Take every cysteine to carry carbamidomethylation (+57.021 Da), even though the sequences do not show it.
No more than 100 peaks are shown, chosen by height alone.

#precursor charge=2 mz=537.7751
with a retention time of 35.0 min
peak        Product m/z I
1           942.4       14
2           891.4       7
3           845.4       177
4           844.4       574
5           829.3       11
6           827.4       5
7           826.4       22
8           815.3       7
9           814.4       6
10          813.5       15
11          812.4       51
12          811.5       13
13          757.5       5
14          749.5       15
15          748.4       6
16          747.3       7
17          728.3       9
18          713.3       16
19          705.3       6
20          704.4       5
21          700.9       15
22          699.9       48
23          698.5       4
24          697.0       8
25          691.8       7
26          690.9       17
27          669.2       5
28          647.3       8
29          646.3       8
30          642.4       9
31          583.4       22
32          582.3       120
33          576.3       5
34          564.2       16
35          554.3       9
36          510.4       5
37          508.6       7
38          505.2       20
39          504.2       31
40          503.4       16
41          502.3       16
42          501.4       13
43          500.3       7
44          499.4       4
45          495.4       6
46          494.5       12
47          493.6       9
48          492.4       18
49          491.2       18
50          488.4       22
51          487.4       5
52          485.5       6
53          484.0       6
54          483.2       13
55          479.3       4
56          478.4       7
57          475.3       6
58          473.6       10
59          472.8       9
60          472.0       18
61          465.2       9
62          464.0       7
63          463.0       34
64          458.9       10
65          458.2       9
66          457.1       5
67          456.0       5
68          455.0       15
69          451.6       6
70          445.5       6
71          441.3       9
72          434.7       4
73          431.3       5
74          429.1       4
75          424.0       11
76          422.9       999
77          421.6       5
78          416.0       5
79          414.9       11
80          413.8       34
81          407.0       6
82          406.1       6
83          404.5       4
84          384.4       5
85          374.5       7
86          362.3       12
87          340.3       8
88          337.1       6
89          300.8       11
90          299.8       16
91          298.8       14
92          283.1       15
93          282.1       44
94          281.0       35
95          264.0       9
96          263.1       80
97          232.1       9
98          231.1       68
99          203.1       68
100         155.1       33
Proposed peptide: VMPTFHVPF (0.99)
Molecular formula: C53H75N11O11S | Precursor error: -1.1 ppm | Intensity explained: 66% | Cleavages seen: 3 of 8 | Protein: Apolipoprotein B-100 (APOB, P04114) | Protein positions: 3745-3753 | Neutral mass: 1073.536 Da | Order taken from the database: P3-V7, P8-F9
Peak assignments:
263.1  y2
844.4  y7
422.9  y7++
488.4  y8++
231.1  b2
812.4  b7
826.4  y7-H2O
413.8  y7-H2O++
203.1  a2
813.5  b7 isotope
827.4  y7-H2O isotope
845.4  y7 isotope

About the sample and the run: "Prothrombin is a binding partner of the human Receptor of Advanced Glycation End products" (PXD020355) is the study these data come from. Sampled organism(s): Homo sapiens. Conditions of this sample: material: plasma; extract: pull-down eluate, SDS-PAGE gel band, trypsin and chymotrypsin in-gel digest; fraction: gel spot 35. Digested with chymotrypsin. Acquired on LTQ Orbitrap with CID. Fragment masses are of low resolution, good to about 0.5 m/z.